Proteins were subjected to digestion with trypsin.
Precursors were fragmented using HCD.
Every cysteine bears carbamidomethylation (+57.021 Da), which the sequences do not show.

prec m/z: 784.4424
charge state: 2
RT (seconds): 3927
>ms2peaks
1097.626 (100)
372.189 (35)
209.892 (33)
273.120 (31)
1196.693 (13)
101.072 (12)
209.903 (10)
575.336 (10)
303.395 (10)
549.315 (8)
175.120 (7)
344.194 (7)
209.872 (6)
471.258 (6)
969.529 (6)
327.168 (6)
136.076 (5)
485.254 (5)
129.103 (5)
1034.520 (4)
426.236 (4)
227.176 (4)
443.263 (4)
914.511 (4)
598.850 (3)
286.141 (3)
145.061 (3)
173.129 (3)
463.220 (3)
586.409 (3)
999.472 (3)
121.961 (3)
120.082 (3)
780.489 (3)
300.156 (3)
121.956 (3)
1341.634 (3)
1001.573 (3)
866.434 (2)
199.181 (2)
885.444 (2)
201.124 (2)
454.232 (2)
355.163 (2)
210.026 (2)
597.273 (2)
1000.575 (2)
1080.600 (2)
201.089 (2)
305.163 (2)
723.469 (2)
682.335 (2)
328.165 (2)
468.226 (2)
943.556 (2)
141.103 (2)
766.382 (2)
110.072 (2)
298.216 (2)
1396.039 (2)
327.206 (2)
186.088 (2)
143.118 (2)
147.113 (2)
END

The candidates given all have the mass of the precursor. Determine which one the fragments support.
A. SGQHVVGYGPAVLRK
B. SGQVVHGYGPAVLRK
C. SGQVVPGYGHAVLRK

Which one? C, SGQVVPGYGHAVLRK.

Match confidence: high, 99%
Peak assignments: imm Q 101.072, imm H 110.072, y1-H2O 129.103, imm Y 136.076, b2 145.061, y1 147.113, int(GQ) 186.088, b3 273.120, int(QVV) 327.206, a4 344.194, b4-NH3 355.163, b4 372.189, a5 443.263, b5-NH3 454.232, b5 471.258, y10^2 549.315, y5 586.409, y11^2 598.850, y6 723.469, y7 780.489, y8 943.556, y9 1000.575, y9 M+1 1001.573, y10-NH3 1080.600, y10 1097.626, y11 1196.693